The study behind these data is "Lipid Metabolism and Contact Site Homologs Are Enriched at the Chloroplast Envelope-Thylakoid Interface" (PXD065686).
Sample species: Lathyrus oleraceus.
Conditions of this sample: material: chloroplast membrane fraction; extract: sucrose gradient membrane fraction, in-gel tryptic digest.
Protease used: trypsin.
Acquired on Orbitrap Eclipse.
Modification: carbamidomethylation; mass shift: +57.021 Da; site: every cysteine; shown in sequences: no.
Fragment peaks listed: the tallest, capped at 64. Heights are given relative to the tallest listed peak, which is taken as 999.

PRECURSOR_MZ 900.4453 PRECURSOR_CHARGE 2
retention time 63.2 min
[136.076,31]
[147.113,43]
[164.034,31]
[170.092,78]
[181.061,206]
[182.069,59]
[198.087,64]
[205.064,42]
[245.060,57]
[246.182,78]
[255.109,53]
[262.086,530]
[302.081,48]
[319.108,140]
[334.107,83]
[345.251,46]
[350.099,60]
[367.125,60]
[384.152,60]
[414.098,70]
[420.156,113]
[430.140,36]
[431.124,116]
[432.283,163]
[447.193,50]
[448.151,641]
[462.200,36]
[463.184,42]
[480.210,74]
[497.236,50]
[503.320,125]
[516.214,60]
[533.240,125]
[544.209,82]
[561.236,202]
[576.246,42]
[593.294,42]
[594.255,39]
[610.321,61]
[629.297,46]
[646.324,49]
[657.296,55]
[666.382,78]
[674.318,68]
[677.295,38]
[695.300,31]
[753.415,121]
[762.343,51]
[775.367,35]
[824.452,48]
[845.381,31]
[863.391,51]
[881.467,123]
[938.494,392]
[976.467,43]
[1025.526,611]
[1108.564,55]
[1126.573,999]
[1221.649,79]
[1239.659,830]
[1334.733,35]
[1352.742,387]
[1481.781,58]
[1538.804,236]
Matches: {"NM[Oxidation]GEILTSGGASYASVVK": 0.99}
Modified residues: oxidation on M2 | Chemical formula: C76H126N20O28S | Mass error: -0.6 ppm | Matched intensity: 86% | Cleavages seen: 16 of 17 | From protein: Uncharacterized protein (KIW84_054967, A0A9D5AJ66) | Residues: 119-136
Identified fragments:
[136.076,31] <Y immonium>
[147.113,43] <y(1)>
[164.034,31] <n/a>
[170.092,78] <n/a>
[181.061,206] <n/a>
[182.069,59] <n/a>
[198.087,64] <b(2)-CH4SO>
[205.064,42] <int. M[Oxidation]G>
[245.060,57] <b(2)-NH3>
[246.182,78] <y(2)>
[255.109,53] <b(3)-CH4SO>
[262.086,530] <b(2)>
[302.081,48] <b(3)-NH3>
[319.108,140] <b(3)>
[334.107,83] <int. M[Oxidation]GE>
[345.251,46] <y(3)>
[350.099,60] <n/a>
[367.125,60] <n/a>
[384.152,60] <b(4)-CH4SO>
[414.098,70] <n/a>
[420.156,113] <a(4)>
[430.140,36] <b(4)-H2O>
[431.124,116] <b(4)-NH3>
[432.283,163] <y(4)>
[447.193,50] <int. M[Oxidation]GEI>
[448.151,641] <b(4)>
[462.200,36] <n/a>
[463.184,42] <n/a>
[480.210,74] <n/a>
[497.236,50] <b(5)-CH4SO>
[503.320,125] <y(5)>
[516.214,60] <n/a>
[533.240,125] <a(5)>
[544.209,82] <b(5)-NH3>
[561.236,202] <b(5)>
[576.246,42] <n/a>
[593.294,42] <n/a>
[594.255,39] <n/a>
[610.321,61] <b(6)-CH4SO>
[629.297,46] <n/a>
[646.324,49] <a(6)>
[657.296,55] <b(6)-NH3>
[666.382,78] <y(6)>
[674.318,68] <b(6)>
[677.295,38] <n/a>
[695.300,31] <n/a>
[753.415,121] <y(7)>
[762.343,51] <n/a>
[775.367,35] <b(7)>
[824.452,48] <y(8)>
[845.381,31] <n/a>
[863.391,51] <n/a>
[881.467,123] <y(9)>
[938.494,392] <y(10)>
[976.467,43] <n/a>
[1025.526,611] <y(11)>
[1108.564,55] <y(12)-H2O>
[1126.573,999] <y(12)>
[1221.649,79] <y(13)-H2O>
[1239.659,830] <y(13)>
[1334.733,35] <y(14)-H2O>
[1352.742,387] <y(14)>
[1481.781,58] <y(15)>
[1538.804,236] <y(16)>